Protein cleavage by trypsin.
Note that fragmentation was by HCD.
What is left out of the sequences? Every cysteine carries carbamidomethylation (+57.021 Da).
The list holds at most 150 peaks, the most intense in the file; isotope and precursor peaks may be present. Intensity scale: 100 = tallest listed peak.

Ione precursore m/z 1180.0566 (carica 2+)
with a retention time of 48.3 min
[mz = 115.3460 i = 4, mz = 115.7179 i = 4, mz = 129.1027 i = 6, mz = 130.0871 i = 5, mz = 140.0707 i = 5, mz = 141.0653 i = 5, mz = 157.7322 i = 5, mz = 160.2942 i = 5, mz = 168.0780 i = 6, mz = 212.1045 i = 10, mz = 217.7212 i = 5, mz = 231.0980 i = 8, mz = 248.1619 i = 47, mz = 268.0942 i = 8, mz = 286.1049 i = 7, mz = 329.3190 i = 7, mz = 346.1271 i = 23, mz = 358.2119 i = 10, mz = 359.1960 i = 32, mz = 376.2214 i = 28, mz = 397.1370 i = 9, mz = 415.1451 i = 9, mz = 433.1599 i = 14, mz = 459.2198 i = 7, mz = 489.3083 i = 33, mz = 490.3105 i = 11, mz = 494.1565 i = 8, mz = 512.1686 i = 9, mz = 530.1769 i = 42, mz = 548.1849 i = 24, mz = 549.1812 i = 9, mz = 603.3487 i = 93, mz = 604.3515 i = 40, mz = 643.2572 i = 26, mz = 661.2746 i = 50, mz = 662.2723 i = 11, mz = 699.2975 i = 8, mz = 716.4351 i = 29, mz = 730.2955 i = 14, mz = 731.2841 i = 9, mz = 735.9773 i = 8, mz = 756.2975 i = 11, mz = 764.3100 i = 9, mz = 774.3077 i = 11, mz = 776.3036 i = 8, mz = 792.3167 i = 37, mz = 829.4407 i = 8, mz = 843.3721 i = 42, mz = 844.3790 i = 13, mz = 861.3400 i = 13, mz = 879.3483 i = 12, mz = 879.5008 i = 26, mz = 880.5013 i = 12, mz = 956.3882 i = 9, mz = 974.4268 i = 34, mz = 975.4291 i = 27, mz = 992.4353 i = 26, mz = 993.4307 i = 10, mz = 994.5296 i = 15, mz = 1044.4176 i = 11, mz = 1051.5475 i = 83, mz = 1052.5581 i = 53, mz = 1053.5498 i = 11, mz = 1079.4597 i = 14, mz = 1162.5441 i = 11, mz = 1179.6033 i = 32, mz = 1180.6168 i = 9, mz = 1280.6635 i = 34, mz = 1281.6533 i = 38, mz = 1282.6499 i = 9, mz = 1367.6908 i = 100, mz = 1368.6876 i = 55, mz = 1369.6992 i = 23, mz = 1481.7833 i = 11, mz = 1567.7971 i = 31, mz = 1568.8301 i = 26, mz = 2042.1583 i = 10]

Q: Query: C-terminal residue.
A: K, lysine.

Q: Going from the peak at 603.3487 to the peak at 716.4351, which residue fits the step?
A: The step is 113.0864; leucine or isoleucine (L/I) has residue mass 113.0841 and matches it.

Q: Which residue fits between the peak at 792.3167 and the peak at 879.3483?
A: A gap of 87.0316 fits serine (S), residue mass 87.0320.

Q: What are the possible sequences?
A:
- N(deam)STEDIMSLSTQGDYINLQTK (confidence 0.99)

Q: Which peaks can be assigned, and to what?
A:
* 248.16 = y_2
* 376.22 = y_3
* 489.31 = y_4
* 603.35 = y_5
* 716.44 = y_6
* 879.50 = y_7
* 994.53 = y_8
* 1051.55 = y_9
* 1280.66 = y_11
* 1367.69 = y_12
* 1567.80 = y_14
* 433.16 = b_4
* 548.18 = b_5
* 661.27 = b_6
* 792.32 = b_7
* 879.35 = b_8
* 992.44 = b_9
* 1079.46 = b_10
* 129.10 = y_1-H2O
* 130.09 = y_1-NH3
* 358.21 = y_3-H2O
* 359.20 = y_3-NH3
* 286.10 = b_3-H2O
* 415.15 = b_4-H2O
* 530.18 = b_5-H2O
* 643.26 = b_6-H2O
* 774.31 = b_7-H2O
* 861.34 = b_8-H2O
* 974.43 = b_9-H2O
* 231.10 = int TE
* 346.13 = int TED
* 490.31 = y_4 iso1
* 604.35 = y_5 iso1
* 662.27 = b_6 iso1
* 880.50 = y_7 iso1
* 975.43 = b_9-H2O iso1
* 993.43 = b_9 iso1
* 1052.56 = y_9 iso1
* 1368.69 = y_12 iso1
* 1369.70 = y_12 iso2